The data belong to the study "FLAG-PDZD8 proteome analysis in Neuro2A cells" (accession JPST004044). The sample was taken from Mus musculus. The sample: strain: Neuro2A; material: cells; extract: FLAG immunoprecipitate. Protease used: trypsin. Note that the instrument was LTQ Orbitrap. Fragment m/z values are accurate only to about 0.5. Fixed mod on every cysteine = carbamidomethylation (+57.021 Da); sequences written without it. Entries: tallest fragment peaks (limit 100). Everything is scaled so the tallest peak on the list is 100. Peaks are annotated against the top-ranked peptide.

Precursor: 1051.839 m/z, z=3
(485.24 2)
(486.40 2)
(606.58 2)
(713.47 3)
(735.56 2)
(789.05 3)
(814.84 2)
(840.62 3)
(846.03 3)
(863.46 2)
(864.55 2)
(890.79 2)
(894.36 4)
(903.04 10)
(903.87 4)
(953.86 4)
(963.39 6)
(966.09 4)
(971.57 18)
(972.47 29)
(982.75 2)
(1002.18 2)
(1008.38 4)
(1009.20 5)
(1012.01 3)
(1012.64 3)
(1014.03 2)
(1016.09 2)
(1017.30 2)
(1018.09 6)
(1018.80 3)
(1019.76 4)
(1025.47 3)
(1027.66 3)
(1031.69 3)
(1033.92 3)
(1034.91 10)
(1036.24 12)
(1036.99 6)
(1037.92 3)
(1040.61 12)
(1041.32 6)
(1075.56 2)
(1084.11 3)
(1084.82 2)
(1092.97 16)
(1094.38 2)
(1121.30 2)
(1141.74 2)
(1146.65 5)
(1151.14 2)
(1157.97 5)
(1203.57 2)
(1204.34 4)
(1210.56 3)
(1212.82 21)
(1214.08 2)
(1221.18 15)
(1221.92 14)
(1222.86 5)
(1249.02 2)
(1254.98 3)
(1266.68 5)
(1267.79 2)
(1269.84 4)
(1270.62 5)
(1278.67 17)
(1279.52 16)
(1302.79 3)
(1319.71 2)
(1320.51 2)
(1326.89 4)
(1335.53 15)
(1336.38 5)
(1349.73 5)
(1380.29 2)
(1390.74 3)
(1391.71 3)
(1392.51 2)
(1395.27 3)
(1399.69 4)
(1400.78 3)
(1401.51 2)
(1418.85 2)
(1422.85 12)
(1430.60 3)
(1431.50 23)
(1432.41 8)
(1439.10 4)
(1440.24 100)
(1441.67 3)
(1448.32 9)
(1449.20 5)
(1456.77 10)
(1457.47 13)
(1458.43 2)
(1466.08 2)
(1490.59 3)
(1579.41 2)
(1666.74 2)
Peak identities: 1431.50 = b24-NH3++, 1212.82 = b10 or y20-NH3++, 971.57 = y16++ or y24+++, 1278.67 = y21++, 1092.97 = y18++, 1335.53 = y22++, 1221.18 = y20++, 1036.24 = y17++, 1456.77 = y24++, 903.04 = y15++, 1349.73 = b11, 1399.69 = y23++, 789.05 = y13++, 713.47 = b6, 846.03 = y14++, 485.24 = b4, 863.46 = y7
Best candidate: LQNEIDQELEHNNSLVREEKETNDTR 99%
Mods: none; Formula: C128H209N41O52; Calculated mass: 3152.4970 Da; Intensity explained: 28%; Protein match: PDZ domain-containing protein 8 (Pdzd8, B9EJ80); Neutral mass: 3152.495 Da